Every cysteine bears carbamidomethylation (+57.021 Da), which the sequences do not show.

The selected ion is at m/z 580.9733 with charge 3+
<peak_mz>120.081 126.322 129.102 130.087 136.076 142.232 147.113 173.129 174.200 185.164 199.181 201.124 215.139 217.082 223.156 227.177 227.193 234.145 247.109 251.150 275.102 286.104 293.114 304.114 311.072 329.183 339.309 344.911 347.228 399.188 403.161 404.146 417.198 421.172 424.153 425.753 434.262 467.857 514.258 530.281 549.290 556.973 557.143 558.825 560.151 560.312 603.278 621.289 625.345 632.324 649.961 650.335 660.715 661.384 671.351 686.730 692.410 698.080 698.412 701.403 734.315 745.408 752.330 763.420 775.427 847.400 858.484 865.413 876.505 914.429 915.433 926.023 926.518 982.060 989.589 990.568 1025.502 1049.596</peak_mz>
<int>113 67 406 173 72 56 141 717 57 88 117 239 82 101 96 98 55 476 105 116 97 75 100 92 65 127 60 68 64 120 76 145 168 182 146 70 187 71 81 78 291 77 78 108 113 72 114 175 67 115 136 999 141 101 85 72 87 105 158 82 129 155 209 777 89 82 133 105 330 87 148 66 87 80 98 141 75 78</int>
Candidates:
* SLQYEMLLLTDSISK | very strong, 99%
Molecular formula: C77H129N17O26S | Monoisotopic mass: 1739.9015 Da | Precursor error: -2.0 ppm | Matched intensity: 66% | Bond coverage: 13 of 14 | Cleavage: one end was not made by the enzyme
Fragment annotation:
ion	m/z
y6	650.335
y7	763.420
a2	173.129
y2	234.145
y1-H2O	129.102
y8	876.505
y5	549.290
b2	201.124
b6	752.330
y4	434.262
int(QYE)	421.172
b5	621.289
y1-NH3	130.087
int(LTDS)	417.198
y7-H2O	745.408
int(YEM)	424.153
y1	147.113
b6-H2O	734.315
b3	329.183
int(LL-CO)	199.181
y6-H2O	632.324
b5-H2O	603.278
b7	865.413
int(TD)	217.082
int(YE)	293.114
y9	989.589
int(LL)	227.177
int(YE-H2O)	275.102
int(TDS)	304.114
int(LT)	215.139
b7-H2O	847.400
int(QYE-H2O)	403.161
int(TDS-H2O)	286.104
imm(Y)	136.076
y11(2+)	625.345
y3	347.228

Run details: Protease: trypsin. Tandem mass spectra were obtained on Orbitrap Exploris 480 by means of HCD fragmentation.